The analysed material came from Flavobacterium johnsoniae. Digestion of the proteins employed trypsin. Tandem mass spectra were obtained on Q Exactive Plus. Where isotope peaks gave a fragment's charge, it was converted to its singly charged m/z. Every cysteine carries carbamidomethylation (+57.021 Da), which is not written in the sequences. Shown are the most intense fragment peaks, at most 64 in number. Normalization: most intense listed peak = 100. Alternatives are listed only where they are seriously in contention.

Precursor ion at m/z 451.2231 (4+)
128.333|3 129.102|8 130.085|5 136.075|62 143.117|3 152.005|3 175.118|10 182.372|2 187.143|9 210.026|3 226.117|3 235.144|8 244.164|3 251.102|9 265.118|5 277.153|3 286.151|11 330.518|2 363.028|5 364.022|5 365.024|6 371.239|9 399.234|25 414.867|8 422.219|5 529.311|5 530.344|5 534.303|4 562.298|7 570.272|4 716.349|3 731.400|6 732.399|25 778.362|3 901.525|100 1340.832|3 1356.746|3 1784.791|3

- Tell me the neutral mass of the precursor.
  1800.863 Da, from (m/z − 1.00728) × 4.

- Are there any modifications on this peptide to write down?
  Nope.

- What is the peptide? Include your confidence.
    RELYTDYESDNLRK (99%)

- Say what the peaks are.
  * 129.102 = y1-18
* 130.085 = y1-17
* 136.075 = immonium Y
* 265.118 = YT internal
* 277.153 = LY internal
* 286.151 = b2
* 371.239 = a3
* 399.234 = b3
* 422.219 = y7-18(2+)
* 530.344 = y4
* 534.303 = a4
* 562.298 = b4
* 570.272 = y9(2+)
* 732.399 = y6

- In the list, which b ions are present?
  b2, b3 and b4.